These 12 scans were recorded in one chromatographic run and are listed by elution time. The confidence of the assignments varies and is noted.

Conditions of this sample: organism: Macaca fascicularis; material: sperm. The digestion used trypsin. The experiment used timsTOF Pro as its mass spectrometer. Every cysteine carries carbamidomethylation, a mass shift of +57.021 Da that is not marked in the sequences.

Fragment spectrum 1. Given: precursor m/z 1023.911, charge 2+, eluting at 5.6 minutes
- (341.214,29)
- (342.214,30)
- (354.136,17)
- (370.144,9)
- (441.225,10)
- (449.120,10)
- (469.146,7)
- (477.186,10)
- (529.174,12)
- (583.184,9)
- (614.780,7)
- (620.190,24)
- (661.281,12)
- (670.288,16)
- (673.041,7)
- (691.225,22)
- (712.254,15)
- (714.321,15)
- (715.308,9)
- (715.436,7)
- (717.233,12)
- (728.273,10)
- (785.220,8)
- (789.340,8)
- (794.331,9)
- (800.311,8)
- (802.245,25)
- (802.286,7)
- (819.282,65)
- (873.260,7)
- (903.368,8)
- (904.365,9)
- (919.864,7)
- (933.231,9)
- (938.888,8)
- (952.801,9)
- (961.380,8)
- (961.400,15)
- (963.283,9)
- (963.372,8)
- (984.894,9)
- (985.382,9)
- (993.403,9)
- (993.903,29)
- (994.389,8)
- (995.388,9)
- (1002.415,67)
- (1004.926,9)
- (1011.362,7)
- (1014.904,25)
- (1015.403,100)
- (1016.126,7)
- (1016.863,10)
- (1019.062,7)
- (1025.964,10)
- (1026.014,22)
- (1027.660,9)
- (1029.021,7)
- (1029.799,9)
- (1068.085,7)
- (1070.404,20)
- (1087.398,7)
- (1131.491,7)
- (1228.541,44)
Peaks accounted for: {"341.214": "y3", "661.281": "y5", "789.340": "y6", "903.368": "y7", "1131.491": "y9", "1228.541": "y10", "614.780": "y10^2+", "691.225": "b5", "819.282": "b6", "670.288": "y11-NH3^2+", "354.136": "b3-NH3", "802.245": "b6-NH3", "1070.404": "b8-NH3", "1014.904": "precursor-H2O^2+", "1015.403": "precursor-NH3^2+", "449.120": "int. QCC", "904.365": "y7 13C"}
Top candidate: QNQCCQPK(carb)GNQCCPPK
Assignment confidence: 0.40

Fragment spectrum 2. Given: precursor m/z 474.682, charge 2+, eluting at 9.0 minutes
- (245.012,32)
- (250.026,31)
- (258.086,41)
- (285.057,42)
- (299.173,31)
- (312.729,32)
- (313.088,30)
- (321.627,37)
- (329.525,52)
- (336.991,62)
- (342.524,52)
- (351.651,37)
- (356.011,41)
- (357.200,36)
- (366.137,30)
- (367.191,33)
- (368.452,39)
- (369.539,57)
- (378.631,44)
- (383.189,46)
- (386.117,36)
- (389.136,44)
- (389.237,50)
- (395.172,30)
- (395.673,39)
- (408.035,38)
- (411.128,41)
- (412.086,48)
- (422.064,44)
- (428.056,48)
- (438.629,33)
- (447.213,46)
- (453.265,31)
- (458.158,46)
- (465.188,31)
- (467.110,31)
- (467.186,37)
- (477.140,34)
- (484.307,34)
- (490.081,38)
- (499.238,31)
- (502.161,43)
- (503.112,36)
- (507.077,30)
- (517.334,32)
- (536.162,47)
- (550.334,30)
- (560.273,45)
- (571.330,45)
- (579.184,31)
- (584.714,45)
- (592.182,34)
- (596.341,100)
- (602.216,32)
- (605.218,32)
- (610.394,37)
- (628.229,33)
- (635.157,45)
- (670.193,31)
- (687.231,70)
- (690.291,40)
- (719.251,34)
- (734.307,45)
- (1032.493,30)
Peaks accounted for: no assignments
Top candidate: unassigned

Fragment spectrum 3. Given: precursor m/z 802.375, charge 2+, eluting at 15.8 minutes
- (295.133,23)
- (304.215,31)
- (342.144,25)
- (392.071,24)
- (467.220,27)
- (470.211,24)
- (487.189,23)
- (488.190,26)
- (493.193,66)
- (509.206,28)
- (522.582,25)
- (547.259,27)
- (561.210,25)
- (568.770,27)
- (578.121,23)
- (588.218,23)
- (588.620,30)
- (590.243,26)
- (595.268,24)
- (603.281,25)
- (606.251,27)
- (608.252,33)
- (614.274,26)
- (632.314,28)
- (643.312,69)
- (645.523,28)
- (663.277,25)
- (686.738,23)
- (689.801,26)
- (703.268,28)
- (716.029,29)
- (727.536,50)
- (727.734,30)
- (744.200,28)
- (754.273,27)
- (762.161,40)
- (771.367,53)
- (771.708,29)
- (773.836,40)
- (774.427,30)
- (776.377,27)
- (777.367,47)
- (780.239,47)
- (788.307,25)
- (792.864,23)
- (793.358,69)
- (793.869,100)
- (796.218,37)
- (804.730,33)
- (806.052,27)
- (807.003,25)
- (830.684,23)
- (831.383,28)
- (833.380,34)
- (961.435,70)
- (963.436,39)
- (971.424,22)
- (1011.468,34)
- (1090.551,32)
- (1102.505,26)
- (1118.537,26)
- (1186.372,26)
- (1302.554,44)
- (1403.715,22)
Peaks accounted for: {"643.312": "y6", "771.367": "y7", "632.314": "y12^2+", "606.251": "b6", "663.277": "b7", "776.377": "b8", "833.380": "b9", "961.435": "b10", "1118.537": "y11-NH3", "793.358": "precursor-H2O^2+", "793.869": "precursor-NH3^2+"}
Top candidate: PGADQHGLGQPGADQR
Assignment confidence: 0.40

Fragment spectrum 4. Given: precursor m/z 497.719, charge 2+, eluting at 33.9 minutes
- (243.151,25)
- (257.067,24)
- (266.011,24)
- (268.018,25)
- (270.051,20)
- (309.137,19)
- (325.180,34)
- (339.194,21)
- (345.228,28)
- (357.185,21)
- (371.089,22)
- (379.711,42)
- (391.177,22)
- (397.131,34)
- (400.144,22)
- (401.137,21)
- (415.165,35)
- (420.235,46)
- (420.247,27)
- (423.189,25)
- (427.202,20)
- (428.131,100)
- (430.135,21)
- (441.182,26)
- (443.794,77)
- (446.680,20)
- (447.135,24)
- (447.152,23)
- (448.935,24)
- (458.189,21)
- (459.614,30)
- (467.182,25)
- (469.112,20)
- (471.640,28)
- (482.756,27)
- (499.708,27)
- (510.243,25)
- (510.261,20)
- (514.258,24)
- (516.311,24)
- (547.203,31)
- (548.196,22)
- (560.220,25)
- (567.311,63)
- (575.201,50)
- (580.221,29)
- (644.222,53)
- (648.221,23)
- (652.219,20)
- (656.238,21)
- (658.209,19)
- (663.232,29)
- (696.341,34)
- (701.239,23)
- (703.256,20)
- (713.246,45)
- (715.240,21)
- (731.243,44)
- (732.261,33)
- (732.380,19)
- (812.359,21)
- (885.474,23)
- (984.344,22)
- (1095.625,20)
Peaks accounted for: no assignments
Top candidate: no reliable match

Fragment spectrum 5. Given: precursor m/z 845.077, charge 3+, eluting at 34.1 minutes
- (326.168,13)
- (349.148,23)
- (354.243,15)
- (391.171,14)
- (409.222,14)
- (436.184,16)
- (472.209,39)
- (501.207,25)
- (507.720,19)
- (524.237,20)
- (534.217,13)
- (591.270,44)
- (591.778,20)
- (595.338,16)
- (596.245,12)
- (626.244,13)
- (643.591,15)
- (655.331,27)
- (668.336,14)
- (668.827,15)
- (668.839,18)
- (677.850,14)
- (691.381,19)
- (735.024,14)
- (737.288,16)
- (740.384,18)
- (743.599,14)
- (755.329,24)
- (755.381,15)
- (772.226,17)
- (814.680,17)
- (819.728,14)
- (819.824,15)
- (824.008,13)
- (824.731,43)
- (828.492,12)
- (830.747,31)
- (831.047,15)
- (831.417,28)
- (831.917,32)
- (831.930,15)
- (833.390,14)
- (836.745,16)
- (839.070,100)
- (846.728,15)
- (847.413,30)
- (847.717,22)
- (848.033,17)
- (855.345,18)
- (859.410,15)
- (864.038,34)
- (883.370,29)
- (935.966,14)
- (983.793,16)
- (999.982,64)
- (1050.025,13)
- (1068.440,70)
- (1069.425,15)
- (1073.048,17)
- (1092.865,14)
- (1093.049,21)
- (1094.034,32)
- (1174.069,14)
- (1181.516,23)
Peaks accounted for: {"883.370": "y8", "1068.440": "y10", "1181.516": "y11", "591.270": "y11^2+", "831.417": "y15^2+", "999.982": "y18^2+", "1093.049": "y20^2+", "349.148": "b3", "436.184": "b4", "855.345": "b8-NH3", "668.336": "b12-NH3^2+", "839.070": "precursor-H2O^3+", "668.839": "b12-NH3^2+ 13C", "831.917": "y15^2+ 13C"}
Top candidate: QGYSVEAHPK(carb)IVLGQEQDSYGGK
Assignment confidence: 0.35

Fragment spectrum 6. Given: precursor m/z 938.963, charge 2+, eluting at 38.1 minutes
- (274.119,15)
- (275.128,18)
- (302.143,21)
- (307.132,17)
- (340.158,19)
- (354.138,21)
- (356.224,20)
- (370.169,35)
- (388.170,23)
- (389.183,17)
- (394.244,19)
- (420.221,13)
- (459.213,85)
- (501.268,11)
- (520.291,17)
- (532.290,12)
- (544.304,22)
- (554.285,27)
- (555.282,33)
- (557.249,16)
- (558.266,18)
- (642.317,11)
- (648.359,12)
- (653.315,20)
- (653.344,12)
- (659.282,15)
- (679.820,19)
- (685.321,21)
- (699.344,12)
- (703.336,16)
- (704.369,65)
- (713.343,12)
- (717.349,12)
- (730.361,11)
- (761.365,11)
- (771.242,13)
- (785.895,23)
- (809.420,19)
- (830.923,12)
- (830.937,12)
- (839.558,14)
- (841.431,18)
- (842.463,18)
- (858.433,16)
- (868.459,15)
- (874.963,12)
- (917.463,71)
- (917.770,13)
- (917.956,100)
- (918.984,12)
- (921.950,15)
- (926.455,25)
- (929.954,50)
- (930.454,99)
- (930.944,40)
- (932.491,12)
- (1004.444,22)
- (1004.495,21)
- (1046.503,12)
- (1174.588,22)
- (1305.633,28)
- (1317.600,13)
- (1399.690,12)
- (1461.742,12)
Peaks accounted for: {"420.221": "y3", "704.369": "y6", "841.431": "y7", "1004.495": "y8", "1174.588": "y10", "1305.633": "y11", "653.315": "y11^2+", "830.937": "y14^2+", "388.170": "b3", "459.213": "b4", "703.336": "b6", "679.820": "b12^2+", "785.895": "b14^2+", "370.169": "b3-H2O", "554.285": "b5-H2O", "685.321": "b6-H2O", "929.954": "precursor-H2O^2+", "930.454": "precursor-NH3^2+", "274.119": "int. LC", "356.224": "int. K(carb)AL"}
Top candidate: ESK(carb)ALMGLYHGQVLCK
Assignment confidence: 0.80
Next best: (carb)-ESKALMGLYHGQVLCK, probability 0.05

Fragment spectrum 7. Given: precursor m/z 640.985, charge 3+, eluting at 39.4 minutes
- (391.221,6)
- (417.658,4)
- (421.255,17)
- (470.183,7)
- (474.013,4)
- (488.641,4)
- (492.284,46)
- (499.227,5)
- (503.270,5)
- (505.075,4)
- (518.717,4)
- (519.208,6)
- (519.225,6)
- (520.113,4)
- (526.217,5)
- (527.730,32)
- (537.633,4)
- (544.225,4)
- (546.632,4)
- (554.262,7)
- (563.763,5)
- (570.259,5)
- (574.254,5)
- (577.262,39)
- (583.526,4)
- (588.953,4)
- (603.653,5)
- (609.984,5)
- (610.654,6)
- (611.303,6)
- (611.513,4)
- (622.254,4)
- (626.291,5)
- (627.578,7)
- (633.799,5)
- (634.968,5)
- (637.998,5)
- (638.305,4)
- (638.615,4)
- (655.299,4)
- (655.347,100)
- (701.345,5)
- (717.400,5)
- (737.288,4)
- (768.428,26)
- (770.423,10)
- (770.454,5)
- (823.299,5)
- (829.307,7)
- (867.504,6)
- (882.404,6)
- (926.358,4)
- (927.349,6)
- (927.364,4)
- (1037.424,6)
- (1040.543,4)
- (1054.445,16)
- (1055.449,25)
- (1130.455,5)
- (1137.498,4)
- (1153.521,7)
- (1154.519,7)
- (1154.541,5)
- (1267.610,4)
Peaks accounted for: {"421.255": "y3", "492.284": "y4", "655.347": "y5", "768.428": "y6", "867.504": "y7", "882.404": "b7", "1054.445": "b9", "527.730": "b9^2+", "1153.521": "b10", "577.262": "b10^2+", "633.799": "b11^2+", "1037.424": "b9-NH3", "518.717": "b9-H2O^2+", "519.225": "b9-NH3^2+", "1154.519": "b10 13C"}
Top candidate: KPFHQEN(deam)GDVIYAFVR
Assignment confidence: 0.80
Next best: KPFHQ(deam)ENGDVIYAFVR, probability 0.05

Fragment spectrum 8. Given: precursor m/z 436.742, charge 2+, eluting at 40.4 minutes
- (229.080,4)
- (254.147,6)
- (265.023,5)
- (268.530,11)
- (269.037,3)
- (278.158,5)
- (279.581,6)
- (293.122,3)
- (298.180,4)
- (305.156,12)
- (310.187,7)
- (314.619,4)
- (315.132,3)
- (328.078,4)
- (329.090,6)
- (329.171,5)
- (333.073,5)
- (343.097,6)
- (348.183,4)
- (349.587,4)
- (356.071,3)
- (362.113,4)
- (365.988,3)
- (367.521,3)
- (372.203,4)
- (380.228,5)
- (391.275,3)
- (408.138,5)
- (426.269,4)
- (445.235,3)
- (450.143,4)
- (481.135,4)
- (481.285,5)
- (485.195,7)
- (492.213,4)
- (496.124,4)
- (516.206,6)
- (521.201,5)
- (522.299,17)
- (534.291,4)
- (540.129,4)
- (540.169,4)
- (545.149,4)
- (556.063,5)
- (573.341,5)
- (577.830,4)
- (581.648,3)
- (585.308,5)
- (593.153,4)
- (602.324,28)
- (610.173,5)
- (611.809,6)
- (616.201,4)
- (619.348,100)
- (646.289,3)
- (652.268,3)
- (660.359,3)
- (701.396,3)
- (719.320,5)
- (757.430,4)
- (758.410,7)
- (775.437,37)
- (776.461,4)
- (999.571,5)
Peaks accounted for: no assignments
Top candidate: unknown

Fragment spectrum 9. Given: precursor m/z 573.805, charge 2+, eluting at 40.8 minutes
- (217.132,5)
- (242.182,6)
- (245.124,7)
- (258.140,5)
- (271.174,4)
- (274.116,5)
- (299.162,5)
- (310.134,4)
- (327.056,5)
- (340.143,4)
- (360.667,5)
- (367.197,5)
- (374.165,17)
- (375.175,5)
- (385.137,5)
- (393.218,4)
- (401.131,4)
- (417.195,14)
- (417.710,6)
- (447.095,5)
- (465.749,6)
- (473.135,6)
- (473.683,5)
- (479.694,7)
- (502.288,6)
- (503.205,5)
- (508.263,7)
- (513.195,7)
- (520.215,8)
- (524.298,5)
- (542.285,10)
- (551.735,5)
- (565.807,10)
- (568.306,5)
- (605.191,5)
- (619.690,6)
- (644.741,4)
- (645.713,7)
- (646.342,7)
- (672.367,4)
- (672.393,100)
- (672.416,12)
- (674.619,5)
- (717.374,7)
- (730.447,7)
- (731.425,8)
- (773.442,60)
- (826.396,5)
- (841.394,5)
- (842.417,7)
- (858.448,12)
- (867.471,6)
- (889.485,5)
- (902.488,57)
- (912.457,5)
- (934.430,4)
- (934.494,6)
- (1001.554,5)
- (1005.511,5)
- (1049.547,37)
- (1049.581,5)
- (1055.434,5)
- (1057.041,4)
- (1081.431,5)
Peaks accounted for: {"672.393": "y6", "773.442": "y7", "902.488": "y8", "1049.547": "y9", "245.124": "b2", "374.165": "b3", "271.174": "y2-NH3", "841.394": "b8-H2O", "217.132": "a2"}
Top candidate: PFETPLSSLR
Assignment confidence: 0.80

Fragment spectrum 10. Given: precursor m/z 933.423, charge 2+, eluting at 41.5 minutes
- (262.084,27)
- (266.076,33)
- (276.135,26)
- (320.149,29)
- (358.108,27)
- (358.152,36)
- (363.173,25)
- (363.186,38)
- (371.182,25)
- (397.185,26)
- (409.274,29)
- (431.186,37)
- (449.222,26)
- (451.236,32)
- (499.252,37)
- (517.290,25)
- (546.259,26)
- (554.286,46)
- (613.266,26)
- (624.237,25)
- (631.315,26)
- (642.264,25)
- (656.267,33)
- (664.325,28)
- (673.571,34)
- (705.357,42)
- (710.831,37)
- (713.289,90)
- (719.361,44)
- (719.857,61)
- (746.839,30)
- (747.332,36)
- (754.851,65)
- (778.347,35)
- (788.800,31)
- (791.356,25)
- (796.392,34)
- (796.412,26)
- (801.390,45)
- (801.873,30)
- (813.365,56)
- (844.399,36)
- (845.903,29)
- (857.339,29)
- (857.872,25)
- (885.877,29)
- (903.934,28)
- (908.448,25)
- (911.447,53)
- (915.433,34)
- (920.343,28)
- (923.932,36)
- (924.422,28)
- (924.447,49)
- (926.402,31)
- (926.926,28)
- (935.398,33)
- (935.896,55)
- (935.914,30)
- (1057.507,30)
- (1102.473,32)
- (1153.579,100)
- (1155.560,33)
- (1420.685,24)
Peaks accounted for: {"266.076": "y2", "656.267": "y5", "713.289": "y6", "754.851": "y13^2+", "1153.579": "b10", "719.361": "b13^2+", "844.399": "b15^2+", "1420.685": "b13-NH3", "924.422": "precursor-H2O^2+", "719.857": "b13^2+ 13C"}
Top candidate: EEVPNKDELVGNLYSC
Assignment confidence: 0.75

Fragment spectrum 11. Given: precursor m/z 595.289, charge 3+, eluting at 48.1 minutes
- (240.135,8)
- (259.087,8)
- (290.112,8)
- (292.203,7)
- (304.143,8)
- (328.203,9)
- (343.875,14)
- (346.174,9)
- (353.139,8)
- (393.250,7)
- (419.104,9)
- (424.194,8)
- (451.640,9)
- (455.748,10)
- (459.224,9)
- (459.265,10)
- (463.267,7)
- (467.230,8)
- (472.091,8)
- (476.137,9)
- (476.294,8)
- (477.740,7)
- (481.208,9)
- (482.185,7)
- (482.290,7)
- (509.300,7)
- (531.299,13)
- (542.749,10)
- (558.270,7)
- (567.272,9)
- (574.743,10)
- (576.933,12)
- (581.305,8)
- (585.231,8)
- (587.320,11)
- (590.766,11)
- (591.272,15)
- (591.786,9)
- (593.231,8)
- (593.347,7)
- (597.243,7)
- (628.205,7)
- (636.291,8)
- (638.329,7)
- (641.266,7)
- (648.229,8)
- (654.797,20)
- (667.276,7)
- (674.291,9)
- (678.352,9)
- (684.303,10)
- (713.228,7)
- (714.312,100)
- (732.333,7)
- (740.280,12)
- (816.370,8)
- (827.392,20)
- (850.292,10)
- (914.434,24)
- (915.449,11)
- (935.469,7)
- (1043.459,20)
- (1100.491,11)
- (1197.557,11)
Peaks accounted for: {"714.312": "y6", "827.392": "y7", "914.434": "y8", "1043.459": "y9", "1100.491": "y10", "1197.557": "y11", "346.174": "b3", "459.265": "b4", "587.320": "b5", "590.766": "y11-NH3^2+", "654.797": "y12-NH3^2+", "290.112": "int. GS(-h2o)Y", "591.272": "y11-NH3^2+ 13C"}
Top candidate: TMLLQPGESLGS(-h2o)YSYR
Assignment confidence: 0.45
Next best: TMLLQPGESLGSYS(-h2o)YR, probability 0.40

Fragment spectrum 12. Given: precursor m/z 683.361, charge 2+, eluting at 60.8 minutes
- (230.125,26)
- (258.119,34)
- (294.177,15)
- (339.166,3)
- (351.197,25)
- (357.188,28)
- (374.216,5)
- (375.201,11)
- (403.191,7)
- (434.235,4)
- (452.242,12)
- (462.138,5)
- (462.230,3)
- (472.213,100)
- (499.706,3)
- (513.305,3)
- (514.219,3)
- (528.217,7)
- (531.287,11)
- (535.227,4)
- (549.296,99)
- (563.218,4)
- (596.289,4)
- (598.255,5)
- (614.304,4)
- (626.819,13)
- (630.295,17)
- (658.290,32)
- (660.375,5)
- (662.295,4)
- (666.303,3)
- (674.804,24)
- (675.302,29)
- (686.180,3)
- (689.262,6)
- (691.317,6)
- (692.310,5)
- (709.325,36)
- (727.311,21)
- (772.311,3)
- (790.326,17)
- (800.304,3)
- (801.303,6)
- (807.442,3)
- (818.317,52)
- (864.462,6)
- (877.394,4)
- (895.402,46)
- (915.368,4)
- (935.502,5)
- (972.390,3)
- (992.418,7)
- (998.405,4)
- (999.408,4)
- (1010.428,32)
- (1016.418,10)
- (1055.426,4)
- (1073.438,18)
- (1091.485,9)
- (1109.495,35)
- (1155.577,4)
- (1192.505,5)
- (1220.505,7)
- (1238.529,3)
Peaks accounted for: {"513.305": "y4", "660.375": "y5", "807.442": "y6", "864.462": "y7", "935.502": "y8", "1155.577": "y10", "626.819": "y11^2+"}
Top candidate: IPGYAGFFPQLR
Assignment confidence: 0.85
Formula: C67H96N16O15
Explained intensity: 4%
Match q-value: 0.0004